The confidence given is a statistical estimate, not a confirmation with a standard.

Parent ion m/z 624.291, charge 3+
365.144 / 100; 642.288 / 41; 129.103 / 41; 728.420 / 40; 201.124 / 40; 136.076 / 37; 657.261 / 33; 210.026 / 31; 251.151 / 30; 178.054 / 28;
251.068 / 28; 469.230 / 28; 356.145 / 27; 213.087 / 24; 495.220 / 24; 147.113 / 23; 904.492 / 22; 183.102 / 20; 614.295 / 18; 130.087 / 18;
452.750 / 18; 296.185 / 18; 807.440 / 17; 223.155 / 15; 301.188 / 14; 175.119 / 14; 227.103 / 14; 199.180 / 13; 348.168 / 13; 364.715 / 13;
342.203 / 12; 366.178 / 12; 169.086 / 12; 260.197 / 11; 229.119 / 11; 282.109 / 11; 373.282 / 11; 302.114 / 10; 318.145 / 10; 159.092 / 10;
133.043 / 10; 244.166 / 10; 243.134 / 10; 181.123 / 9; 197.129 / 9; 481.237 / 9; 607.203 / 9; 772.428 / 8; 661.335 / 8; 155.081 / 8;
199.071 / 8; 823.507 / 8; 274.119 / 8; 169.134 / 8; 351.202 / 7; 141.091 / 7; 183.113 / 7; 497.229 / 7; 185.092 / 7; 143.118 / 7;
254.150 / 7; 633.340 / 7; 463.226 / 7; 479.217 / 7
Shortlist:
1) HLDEFPDC(+57.02)EPEELIK - firm, 99%
PTMs: carbamidomethylation on C8
Chemical formula: C82H123N19O29S
Theoretical neutral mass: 1869.8455 Da
Matched intensity: 34%
Matched peaks: y1 (147.11), y2 (260.20), y3 (373.28), y6 (728.42), y6(2+) (364.72), b2 (251.15), b3 (366.18), b4 (495.22), b5 (642.29), y1-18 (129.10), y1-17 (130.09), b3-18 (348.17), a2 (223.16), a5 (614.30), int(EPE) (356.15), int(PEEL) (469.23), imm(C(cam)) (133.04)

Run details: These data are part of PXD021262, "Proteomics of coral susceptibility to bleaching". The sample: organism: Montipora capitata; material: coral tissue and skeletal matrix. The proteins underwent trypsin digestion. MS/MS on Q Exactive, fragmentation by HCD.